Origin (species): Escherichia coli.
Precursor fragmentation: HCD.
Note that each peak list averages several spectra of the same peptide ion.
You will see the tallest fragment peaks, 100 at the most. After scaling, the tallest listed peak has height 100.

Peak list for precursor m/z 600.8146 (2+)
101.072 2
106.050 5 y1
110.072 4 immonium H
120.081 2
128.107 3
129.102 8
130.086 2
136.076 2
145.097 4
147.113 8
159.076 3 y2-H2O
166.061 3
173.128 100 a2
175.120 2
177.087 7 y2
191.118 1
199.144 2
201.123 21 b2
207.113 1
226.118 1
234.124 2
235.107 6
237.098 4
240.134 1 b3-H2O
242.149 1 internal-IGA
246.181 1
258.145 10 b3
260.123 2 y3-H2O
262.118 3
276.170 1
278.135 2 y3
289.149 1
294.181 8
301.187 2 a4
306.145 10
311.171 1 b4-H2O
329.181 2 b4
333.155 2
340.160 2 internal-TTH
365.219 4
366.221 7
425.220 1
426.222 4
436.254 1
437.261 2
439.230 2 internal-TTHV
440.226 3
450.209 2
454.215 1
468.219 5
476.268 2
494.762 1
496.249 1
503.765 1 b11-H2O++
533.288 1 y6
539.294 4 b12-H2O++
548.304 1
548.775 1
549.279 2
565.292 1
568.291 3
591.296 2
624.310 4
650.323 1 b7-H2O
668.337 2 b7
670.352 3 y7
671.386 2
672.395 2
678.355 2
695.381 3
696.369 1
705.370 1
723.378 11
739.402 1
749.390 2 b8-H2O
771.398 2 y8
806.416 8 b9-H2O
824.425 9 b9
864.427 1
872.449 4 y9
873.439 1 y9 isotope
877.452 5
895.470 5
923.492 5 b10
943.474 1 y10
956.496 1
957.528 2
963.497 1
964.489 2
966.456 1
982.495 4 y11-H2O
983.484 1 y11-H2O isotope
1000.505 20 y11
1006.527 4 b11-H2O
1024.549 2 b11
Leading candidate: SIGATTHVGVTAS (very high)
Molecular formula: C50H85N15O19
Monoisotopic mass: 1199.6146 Da
Intensity explained: 59%
Organism: Escherichia coli